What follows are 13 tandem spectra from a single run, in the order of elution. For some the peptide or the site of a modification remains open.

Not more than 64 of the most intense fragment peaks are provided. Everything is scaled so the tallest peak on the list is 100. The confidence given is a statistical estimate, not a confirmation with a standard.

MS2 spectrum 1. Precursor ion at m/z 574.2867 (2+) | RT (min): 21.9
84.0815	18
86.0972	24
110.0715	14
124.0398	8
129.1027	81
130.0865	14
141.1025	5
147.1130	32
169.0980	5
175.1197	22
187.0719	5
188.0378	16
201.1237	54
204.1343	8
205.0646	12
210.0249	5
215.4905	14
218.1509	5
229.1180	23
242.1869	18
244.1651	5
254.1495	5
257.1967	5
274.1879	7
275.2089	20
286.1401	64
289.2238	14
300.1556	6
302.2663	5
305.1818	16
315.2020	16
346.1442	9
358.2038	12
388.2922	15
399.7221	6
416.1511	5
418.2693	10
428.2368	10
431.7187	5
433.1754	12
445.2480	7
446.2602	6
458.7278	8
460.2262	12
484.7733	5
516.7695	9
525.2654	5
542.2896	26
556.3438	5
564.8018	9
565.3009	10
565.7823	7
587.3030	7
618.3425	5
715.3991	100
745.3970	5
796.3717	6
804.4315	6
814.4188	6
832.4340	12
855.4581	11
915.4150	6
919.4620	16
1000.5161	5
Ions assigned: 84.0815: imm. K-NH3 | 86.0972: imm. L/I | 129.1027: y1-H2O | 130.0865: y1-NH3 | 141.1025: internal PA-CO | 147.1130: y1 | 169.0980: internal PA | 201.1237: a2 | 205.0646: internal GM[Oxidation] | 229.1180: b2 | 257.1967: y2-H2O | 275.2089: y2 | 286.1401: b3 | 358.2038: y6^2 | 399.7221: y7-CH4SO^2 | 418.2693: y3 | 431.7187: y7^2 | 433.1754: b4 | 460.2262: y8^2 | 484.7733: y9-CH4SO^2 | 516.7695: y9^2 | 542.2896: prec-CH4SO^2 | 565.7823: prec-NH3^2 | 618.3425: y5 | 715.3991: y6 | 855.4581: y8-CH4SO | 919.4620: y8
Assignment: DLGM[Oxidation]PAEE[Methyl]KK (0.55); alternatively DLGM[Oxidation]PAEEK[Methyl]K (0.30); alternatively DLGM[Oxidation]PAE[Methyl]EKK (0.05)
Protein match: Eukaryotic elongation factor-1 B gamma (EEF1Bgamma, D7G6C4)
Protein's organism: Ectocarpus siliculosus

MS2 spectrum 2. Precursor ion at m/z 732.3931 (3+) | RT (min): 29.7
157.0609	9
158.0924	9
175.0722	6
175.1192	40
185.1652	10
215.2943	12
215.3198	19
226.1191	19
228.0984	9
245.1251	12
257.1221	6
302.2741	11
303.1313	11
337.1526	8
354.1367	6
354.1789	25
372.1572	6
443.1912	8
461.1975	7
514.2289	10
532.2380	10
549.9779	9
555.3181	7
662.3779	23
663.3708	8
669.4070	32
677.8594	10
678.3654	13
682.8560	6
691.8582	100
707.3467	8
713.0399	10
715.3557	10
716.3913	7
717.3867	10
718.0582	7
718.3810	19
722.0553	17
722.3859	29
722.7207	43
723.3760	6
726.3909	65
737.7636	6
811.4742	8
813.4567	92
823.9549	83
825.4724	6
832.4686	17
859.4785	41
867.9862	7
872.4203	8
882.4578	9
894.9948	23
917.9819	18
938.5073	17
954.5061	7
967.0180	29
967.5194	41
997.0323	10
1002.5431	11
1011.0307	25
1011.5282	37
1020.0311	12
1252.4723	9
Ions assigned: 157.0609: b2-H2O | 158.0924: y1-NH3 | 175.0722: b2 | 175.1192: y1 | 228.0984: b3-H2O | 245.1251: y2-NH3 | 303.1313: b4 | 372.1572: b5-H2O | 443.1912: b6-H2O | 461.1975: b6 | 514.2289: b7-H2O | 532.2380: b7 | 662.3779: y14^2 | 682.8560: b15-H2O^2 | 691.8582: b15^2 | 726.3909: prec-H2O^3 | 813.4567: y9 | 823.9549: y17-NH3^2 | 832.4686: y17^2 | 859.4785: y18-NH3^2 | 867.9862: y18^2 | 872.4203: b10 | 882.4578: b20^2 | 894.9948: y19-NH3^2 | 917.9819: b21^2 | 938.5073: y20-NH3^2 | 967.0180: y21-NH3^2 | 967.5194: b22^2 | 1002.5431: y22-NH3^2 | 1011.0307: b23^2 | 1011.5282: b23^2 M+1
Assignment: SSAGSAAPSRPAVSRPAAAAAVSR (0.90)
Molecular formula: C90H155N33O31
Calculated mass: 2194.1567 Da
Share of listed intensity explained: 65%
Backbone bonds with an ion: 10 of 23
Protein match: Uncharacterized protein (Esi_0048_0111, D7G2R0)
Protein's organism: Ectocarpus siliculosus

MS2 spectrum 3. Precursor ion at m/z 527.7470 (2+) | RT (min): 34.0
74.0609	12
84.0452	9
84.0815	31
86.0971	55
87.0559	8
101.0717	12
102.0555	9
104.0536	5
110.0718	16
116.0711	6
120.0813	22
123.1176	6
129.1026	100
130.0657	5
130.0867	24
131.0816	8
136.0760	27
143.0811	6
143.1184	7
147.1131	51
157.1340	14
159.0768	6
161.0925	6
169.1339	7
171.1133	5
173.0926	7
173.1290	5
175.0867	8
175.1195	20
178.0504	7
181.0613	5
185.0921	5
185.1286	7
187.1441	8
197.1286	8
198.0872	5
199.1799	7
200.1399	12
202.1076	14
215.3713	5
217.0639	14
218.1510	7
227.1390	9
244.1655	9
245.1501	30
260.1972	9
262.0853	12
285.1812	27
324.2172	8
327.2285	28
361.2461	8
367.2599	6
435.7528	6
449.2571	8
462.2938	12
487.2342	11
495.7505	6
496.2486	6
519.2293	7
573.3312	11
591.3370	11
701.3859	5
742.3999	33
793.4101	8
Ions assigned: 74.0609: imm. T | 84.0452: imm. E-H2O | 84.0815: imm. K-NH3 | 86.0971: imm. L/I | 87.0559: imm. N | 102.0555: imm. E | 104.0536: imm. M | 129.1026: y1-H2O | 130.0867: y1-NH3 | 147.1131: y1 | 198.0872: b2-CH4SO | 260.1972: y2 | 262.0853: b2 | 361.2461: y3 | 462.2938: y4 | 495.7505: prec-CH4SO^2 | 496.2486: prec-CH4SO^2 M+1 | 573.3312: y5-H2O | 591.3370: y5 | 793.4101: y6
Assignment: M[Oxidation]NW[Oxidation]ETTLK (0.90)
Molecular formula: C45H71N11O16S
Calculated mass: 1053.4801 Da
Share of listed intensity explained: 45%
Backbone bonds with an ion: 6 of 7
Protein match: ferredoxin--NADP(+) reductase (Esi_0112_0005, D8LCX8)
Protein's organism: Ectocarpus siliculosus

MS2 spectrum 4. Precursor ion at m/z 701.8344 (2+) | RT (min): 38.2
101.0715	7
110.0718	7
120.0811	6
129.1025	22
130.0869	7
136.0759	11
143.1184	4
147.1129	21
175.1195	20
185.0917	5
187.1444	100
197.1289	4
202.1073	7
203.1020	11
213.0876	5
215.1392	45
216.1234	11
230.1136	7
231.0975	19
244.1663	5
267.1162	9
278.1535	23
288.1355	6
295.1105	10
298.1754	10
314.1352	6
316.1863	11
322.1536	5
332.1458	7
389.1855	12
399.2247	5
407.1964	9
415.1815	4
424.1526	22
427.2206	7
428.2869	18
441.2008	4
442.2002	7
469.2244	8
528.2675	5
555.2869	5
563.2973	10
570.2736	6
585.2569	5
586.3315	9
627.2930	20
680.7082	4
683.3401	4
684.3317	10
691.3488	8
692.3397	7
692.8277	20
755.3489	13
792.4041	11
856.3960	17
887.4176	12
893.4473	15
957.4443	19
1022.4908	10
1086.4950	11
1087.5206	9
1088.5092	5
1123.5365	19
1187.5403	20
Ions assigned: 101.0715: imm. Q | 120.0811: imm. F | 175.1195: y1 | 185.0917: internal TT-H2O | 187.1444: a2 | 197.1289: b2-H2O | 203.1020: internal TT | 213.0876: internal TE-H2O | 215.1392: b2 | 230.1136: internal TQ | 231.0975: internal TE | 267.1162: internal FM[Oxidation]-CO | 295.1105: internal FM[Oxidation] | 298.1754: b3-H2O | 314.1352: internal TET-H2O | 316.1863: b3 | 322.1536: y2 | 332.1458: internal TET | 427.2206: b4-H2O | 469.2244: y3 | 528.2675: b5-H2O | 563.2973: y5-CH4SO | 570.2736: y4 | 585.2569: y10-H2O^2 | 627.2930: y5 | 691.3488: y6-CH4SO | 692.3397: prec-H2O^2 | 692.8277: prec-NH3^2 | 755.3489: y6 | 792.4041: y7-CH4SO | 856.3960: y7 | 893.4473: y8-CH4SO | 957.4443: y8 | 1022.4908: y9-CH4SO | 1086.4950: y9 | 1123.5365: y10-CH4SO | 1187.5403: y10
Assignment: TLTETTQGTFM[Oxidation]R via the M+1 peak (0.90)
Molecular formula: C58H96N16O22S
Calculated mass: 1400.6606 Da
Share of listed intensity explained: 66%
Backbone bonds with an ion: 10 of 11
Protein match: Uncharacterized protein (Esi_0142_0040, D7FK89)
Protein's organism: Ectocarpus siliculosus

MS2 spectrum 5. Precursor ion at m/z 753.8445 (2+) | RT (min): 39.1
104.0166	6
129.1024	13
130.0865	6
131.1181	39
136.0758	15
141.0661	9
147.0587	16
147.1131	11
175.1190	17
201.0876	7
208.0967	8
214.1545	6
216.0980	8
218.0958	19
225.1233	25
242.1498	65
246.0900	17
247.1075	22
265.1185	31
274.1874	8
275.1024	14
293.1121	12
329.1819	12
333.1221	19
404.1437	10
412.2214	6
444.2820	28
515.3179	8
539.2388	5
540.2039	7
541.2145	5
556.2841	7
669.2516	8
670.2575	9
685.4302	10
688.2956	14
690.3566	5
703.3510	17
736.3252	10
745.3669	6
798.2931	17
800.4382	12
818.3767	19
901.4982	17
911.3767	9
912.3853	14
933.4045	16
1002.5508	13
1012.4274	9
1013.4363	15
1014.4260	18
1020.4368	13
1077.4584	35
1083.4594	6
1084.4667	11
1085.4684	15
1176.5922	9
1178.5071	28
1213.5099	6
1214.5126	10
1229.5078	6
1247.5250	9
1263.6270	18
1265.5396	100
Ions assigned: 175.1190: y1 | 214.1545: a2 | 216.0980: internal QS | 225.1233: b2-NH3 | 242.1498: b2 | 274.1874: y2 | 329.1819: b3 | 412.2214: b4-H2O | 539.2388: y9^2 | 556.2841: y4 | 688.2956: y12-H2O^2 | 703.3510: y5 | 818.3767: y6 | 933.4045: y7 | 1020.4368: y8 | 1077.4584: y9 | 1178.5071: y10 | 1247.5250: y11-H2O | 1265.5396: y11
Assignment: IQSTGSDDFH[Oxidation]EVR (0.75)

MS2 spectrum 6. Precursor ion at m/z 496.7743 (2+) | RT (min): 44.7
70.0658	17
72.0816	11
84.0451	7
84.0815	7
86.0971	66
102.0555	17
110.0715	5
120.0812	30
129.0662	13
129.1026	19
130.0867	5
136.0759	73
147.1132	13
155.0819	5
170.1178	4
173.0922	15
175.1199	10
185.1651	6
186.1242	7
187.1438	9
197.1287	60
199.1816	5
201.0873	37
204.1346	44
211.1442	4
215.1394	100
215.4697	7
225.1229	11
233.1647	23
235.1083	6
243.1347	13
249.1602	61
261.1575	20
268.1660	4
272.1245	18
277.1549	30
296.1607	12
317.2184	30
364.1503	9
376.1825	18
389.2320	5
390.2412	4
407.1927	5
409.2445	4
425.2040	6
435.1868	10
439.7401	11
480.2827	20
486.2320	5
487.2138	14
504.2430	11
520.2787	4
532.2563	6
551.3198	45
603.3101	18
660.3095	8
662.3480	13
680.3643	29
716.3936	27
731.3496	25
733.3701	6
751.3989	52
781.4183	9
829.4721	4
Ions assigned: 72.0816: imm. V | 84.0451: imm. Q-NH3 | 84.0815: imm. K-NH3 | 86.0971: imm. L/I | 129.1026: y1-H2O | 130.0867: y1-NH3 | 136.0759: imm. Y | 147.1132: y1 | 186.1242: y2-H2O | 204.1346: y2 | 249.1602: a2 | 261.1575: y3 | 277.1549: b2 | 376.1825: y4 | 390.2412: b3 | 487.2138: y5-NH3 | 504.2430: y5 | 603.3101: y6 | 716.3936: y7 | 829.4721: y8
Assignment: YLLVQN[Deamidated]GGK (0.99)
Molecular formula: C45H73N11O14
Calculated mass: 991.5338 Da
Share of listed intensity explained: 39%
Backbone bonds with an ion: 8 of 8
Protein match: Uncharacterized protein (Esi_0293_0017, D8LKD4)
Protein's organism: Ectocarpus siliculosus

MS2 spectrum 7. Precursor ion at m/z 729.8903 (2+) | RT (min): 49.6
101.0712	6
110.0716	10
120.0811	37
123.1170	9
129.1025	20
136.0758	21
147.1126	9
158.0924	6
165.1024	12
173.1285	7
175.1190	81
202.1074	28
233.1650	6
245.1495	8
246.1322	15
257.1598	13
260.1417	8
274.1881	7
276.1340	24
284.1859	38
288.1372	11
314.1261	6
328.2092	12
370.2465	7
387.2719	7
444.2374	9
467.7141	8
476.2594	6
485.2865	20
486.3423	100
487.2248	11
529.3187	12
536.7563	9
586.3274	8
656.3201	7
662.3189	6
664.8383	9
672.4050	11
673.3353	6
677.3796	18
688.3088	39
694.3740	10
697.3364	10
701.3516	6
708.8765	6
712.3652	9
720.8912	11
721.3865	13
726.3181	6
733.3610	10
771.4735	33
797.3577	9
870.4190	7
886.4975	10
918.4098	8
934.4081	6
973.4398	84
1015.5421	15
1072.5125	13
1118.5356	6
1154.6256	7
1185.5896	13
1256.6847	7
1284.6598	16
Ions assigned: 158.0924: y1-NH3 | 175.1190: y1 | 257.1598: y2-NH3 | 260.1417: a2 | 274.1881: y2 | 288.1372: b2 | 370.2465: y3-NH3 | 387.2719: y3 | 444.2374: b3 | 486.3423: y4 | 487.2248: b8^2 | 536.7563: b9^2 | 586.3274: y10^2 | 664.8383: y11-NH3^2 | 672.4050: y6 | 688.3088: b5 | 720.8912: prec-H2O^2 | 721.3865: prec-NH3^2 | 771.4735: y7 | 886.4975: y8 | 973.4398: b8 | 1015.5421: y9 | 1072.5125: b9 | 1154.6256: y10-NH3 | 1185.5896: b10 | 1284.6598: b11
Assignment: IC[Propionamide]REDVADVLVR (0.75)

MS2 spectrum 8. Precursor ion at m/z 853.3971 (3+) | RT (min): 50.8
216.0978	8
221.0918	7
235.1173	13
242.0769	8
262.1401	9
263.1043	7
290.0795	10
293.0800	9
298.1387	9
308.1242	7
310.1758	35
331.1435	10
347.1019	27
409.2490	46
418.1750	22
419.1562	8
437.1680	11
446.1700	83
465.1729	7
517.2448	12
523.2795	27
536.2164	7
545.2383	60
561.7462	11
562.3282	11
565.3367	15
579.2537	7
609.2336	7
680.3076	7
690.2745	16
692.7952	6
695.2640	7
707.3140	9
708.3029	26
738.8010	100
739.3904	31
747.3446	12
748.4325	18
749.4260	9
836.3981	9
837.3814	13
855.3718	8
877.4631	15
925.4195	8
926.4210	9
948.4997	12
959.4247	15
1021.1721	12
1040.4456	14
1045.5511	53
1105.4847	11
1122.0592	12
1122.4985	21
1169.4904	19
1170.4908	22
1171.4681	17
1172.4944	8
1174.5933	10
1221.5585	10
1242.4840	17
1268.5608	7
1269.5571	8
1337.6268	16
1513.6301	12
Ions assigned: 216.0978: b2 | 298.1387: b3-NH3 | 523.2795: y11^2 | 561.7462: b9^2 | 692.7952: b11^2 | 747.3446: b6 | 877.4631: y9 | 948.4997: y10 | 959.4247: b8 | 1045.5511: y11 | 1122.4985: b9 | 1174.5933: y12 | 1221.5585: b10 | 1337.6268: y13 | 1513.6301: b12
Assignment: NTVM[Oxidation]REPDYVM[Dioxidation]EPAESVASSAVK (0.90)
Molecular formula: C106H172N28O41S2
Calculated mass: 2557.1676 Da
Share of listed intensity explained: 22%
Backbone bonds with an ion: 9 of 22
Protein match: Pyruvate kinase (Esi_0349_0012, D7FYR2)
Protein's organism: Ectocarpus siliculosus

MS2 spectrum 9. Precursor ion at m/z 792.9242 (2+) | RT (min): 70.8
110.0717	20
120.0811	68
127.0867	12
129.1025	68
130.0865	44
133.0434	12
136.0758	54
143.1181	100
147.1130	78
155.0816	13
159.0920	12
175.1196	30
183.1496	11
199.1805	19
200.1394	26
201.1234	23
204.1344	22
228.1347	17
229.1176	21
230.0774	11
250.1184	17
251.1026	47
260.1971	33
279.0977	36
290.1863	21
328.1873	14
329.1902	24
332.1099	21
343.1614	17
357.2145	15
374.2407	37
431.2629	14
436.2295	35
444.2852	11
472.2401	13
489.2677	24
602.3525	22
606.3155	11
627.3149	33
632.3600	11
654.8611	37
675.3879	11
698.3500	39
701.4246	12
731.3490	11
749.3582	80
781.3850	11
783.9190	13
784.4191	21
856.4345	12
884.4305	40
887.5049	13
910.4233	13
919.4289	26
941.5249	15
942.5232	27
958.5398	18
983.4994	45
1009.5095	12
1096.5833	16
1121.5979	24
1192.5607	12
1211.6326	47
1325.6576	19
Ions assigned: 120.0811: imm. F | 129.1025: y1-H2O | 130.0865: y1-NH3 | 136.0758: imm. Y | 147.1130: y1 | 159.0920: imm. W | 200.1394: internal NL-CO | 201.1234: internal LD-CO | 228.1347: internal NL | 229.1176: internal LD | 230.0774: internal DN | 260.1971: y2 | 290.1863: internal FK[Methyl] | 328.1873: internal VLD | 343.1614: internal LDN | 357.2145: y3-NH3 | 374.2407: y3 | 472.2401: y4-NH3 | 489.2677: y4 | 602.3525: y5 | 606.3155: b10^2 | 627.3149: b5 | 632.3600: y10^2 | 698.3500: b6 | 701.4246: y6 | 783.9190: prec-H2O^2 | 784.4191: prec-NH3^2 | 856.4345: a7 | 884.4305: b7 | 887.5049: y7 | 958.5398: y8 | 983.4994: b8 | 1096.5833: b9 | 1121.5979: y9 | 1325.6576: b11
Assignment: SSFK[Methyl]YAWVLDNLK (0.90)
Molecular formula: C76H113N17O20
Calculated mass: 1583.8348 Da
Share of listed intensity explained: 56%
Backbone bonds with an ion: 10 of 12
Protein match: Elongation factor 1-alpha (EEF1A2, D7FZS6)
Protein's organism: Ectocarpus siliculosus

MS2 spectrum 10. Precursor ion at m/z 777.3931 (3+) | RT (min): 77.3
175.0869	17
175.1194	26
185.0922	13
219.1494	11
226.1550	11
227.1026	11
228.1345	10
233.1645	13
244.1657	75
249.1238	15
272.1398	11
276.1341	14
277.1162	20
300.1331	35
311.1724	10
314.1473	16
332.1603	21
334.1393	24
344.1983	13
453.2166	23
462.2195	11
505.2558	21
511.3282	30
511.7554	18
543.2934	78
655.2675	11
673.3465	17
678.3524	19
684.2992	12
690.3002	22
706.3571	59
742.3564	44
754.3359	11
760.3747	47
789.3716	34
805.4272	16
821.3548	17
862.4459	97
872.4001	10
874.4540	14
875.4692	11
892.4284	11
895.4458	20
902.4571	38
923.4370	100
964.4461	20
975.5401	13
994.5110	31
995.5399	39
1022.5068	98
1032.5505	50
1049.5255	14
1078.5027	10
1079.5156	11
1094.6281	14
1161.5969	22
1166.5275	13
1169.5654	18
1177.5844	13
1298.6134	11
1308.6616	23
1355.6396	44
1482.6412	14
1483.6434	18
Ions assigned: 226.1550: y2-H2O | 228.1345: internal GIG | 244.1657: y2 | 249.1238: internal FE-CO | 272.1398: internal PW[Oxidation]-CO | 277.1162: internal FE | 300.1331: internal PW[Oxidation] | 334.1393: internal FEG | 453.2166: b8-H2O^2 | 462.2195: b8^2 | 505.2558: b4 | 511.7554: b9^2 | 543.2934: y4 | 673.3465: b6 | 706.3571: y5 | 742.3564: b7-H2O | 760.3747: b7 | 805.4272: y6 | 862.4459: y7 | 895.4458: a8 | 923.4370: b8 | 975.5401: y8 | 994.5110: a9 | 1022.5068: b9 | 1032.5505: y9 | 1161.5969: y10 | 1169.5654: b10 | 1298.6134: b11 | 1308.6616: y11 | 1355.6396: b12
Assignment: RYNAPASYVFEGIGVYPW[Oxidation]PK (0.60); alternatively RYNAPASYVFEGIGVYP[Oxidation]WPK (0.15)

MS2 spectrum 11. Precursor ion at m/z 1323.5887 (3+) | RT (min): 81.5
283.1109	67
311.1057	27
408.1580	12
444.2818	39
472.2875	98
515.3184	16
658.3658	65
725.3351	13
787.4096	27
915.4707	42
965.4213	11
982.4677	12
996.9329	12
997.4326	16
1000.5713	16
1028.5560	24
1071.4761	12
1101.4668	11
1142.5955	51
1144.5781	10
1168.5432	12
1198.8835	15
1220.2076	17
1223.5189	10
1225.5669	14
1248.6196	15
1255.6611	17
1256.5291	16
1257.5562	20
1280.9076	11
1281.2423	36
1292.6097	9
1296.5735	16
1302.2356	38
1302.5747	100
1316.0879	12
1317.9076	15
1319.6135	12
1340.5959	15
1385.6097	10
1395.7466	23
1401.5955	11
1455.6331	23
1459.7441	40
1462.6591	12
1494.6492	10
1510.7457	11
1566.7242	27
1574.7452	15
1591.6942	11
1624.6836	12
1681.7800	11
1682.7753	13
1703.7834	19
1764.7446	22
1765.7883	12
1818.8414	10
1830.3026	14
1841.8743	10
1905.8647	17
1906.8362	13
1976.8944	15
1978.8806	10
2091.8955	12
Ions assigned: 283.1109: a2 | 311.1057: b2 | 408.1580: b3 | 472.2875: y4 | 658.3658: y5 | 725.3351: b6 | 787.4096: y6 | 915.4707: y7 | 982.4677: b8 | 996.9329: y17^2 | 997.4326: y17^2 M+1 | 1028.5560: y8 | 1142.5955: y9 | 1168.5432: b9 | 1225.5669: b10 | 1255.6611: y10 | 1257.5562: y21^2 | 1317.9076: prec-NH3^3 | 1340.5959: b11 | 1455.6331: b12 | 1591.6942: b27^2 | 1976.8944: b16
Assignment: M[Oxidation]YPLGFKEWGDDMKFDASDEDGM[Dioxidation]INLQEWPTVR (0.45); alternatively M[Oxidation]YPLGFKEWGDDM[Dioxidation]KFDASDEDGMINLQEWPTVR (0.35)

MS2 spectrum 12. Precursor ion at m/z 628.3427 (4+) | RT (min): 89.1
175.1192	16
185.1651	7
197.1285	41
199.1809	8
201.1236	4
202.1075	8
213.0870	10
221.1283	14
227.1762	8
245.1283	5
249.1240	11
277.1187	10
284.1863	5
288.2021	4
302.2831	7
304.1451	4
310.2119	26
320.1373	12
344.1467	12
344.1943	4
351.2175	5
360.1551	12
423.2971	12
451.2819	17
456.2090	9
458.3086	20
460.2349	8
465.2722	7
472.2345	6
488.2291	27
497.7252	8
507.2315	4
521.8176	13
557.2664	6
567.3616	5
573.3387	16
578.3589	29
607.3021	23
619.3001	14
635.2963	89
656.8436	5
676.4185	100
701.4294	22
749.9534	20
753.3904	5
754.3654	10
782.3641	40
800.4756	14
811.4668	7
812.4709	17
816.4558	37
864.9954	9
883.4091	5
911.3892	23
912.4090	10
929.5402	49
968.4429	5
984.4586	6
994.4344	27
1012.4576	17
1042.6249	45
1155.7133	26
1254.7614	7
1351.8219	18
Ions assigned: 175.1192: y1 | 197.1285: internal PV | 199.1809: internal IL-CO | 221.1283: internal TF-CO | 227.1762: internal IL | 245.1283: internal FP | 249.1240: internal TF | 277.1187: internal FE | 288.2021: y2 | 310.2119: internal PVI | 320.1373: b2 | 344.1943: internal FPV | 351.2175: y6^2 | 423.2971: internal PVIL | 451.2819: y12^3 | 456.2090: b7^2 | 458.3086: y4 | 460.2349: a4 | 465.2722: y8^2 | 488.2291: b4 | 497.7252: b8-H2O^2 | 521.8176: y9^2 | 573.3387: y5 | 578.3589: y10^2 | 607.3021: a5 | 635.2963: b5 | 676.4185: y12^2 | 701.4294: y6 | 749.9534: y13^2 | 754.3654: a6 | 782.3641: b6 | 800.4756: y14^2 | 816.4558: y7 | 864.9954: y15^2 | 929.5402: y8 | 984.4586: a8 | 994.4344: b8-H2O | 1012.4576: b8 | 1042.6249: y9 | 1155.7133: y10 | 1254.7614: y11 | 1351.8219: y12
Assignment: RM[Dioxidation]PAFFETFPVILIDKDGIIR (0.85)
Molecular formula: C117H184N28O31S
Calculated mass: 2509.3403 Da
Share of listed intensity explained: 83%
Backbone bonds with an ion: 17 of 20
Protein match: Photosystem II CP47 reaction center protein (psbB, D1J718)
Protein's organism: Ectocarpus siliculosus

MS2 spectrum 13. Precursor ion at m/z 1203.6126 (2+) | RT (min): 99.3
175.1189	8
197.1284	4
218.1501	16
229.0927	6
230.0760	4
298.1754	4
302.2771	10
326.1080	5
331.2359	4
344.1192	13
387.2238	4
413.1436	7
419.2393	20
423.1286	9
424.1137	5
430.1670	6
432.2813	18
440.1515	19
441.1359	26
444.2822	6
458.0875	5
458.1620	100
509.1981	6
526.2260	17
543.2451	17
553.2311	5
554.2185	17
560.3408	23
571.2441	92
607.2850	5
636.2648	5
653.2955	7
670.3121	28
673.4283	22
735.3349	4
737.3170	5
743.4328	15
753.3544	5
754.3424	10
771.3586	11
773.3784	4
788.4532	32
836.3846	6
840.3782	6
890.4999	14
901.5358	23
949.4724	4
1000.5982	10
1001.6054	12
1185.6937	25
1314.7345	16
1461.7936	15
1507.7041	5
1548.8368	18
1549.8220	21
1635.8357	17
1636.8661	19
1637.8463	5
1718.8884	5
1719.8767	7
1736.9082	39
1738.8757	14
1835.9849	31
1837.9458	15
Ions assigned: 218.1501: y2 | 229.0927: internal NN | 230.0760: b2 | 326.1080: b3-H2O | 331.2359: y3 | 344.1192: b3 | 430.1670: a4 | 432.2813: y4 | 440.1515: b4-H2O | 441.1359: b4-NH3 | 458.1620: b4 | 553.2311: b5-H2O | 554.2185: b5-NH3 | 560.3408: y5 | 571.2441: b5 | 653.2955: b6-NH3 | 670.3121: b6 | 673.4283: y6 | 753.3544: b7-H2O | 754.3424: b7-NH3 | 771.3586: b7 | 788.4532: y7 | 840.3782: b8-H2O | 901.5358: y8 | 1000.5982: y9 | 1001.6054: y9 M+1 | 1185.6937: y11 | 1314.7345: y12 | 1461.7936: y13 | 1548.8368: y14 | 1635.8357: y15 | 1718.8884: y16-H2O | 1719.8767: y16-NH3 | 1736.9082: y16 | 1835.9849: y17
Assignment: [Formyl]-SNNNIVTSSFEGQVIDIQTLAK (0.45); alternatively S[Formyl]NNNIVTSSFEGQVIDIQTLAK (0.35)

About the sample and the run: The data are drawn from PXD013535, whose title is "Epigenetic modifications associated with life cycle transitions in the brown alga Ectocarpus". In terms of species, the sample is from Ectocarpus siliculosus. Conditions of this sample: strain: Ec32; material: histones from isolated nuclei; extract: acid-extracted histones, SDS-PAGE gel band, protease digest. Protease: trypsin. Measured on Q Exactive HF-X (HCD).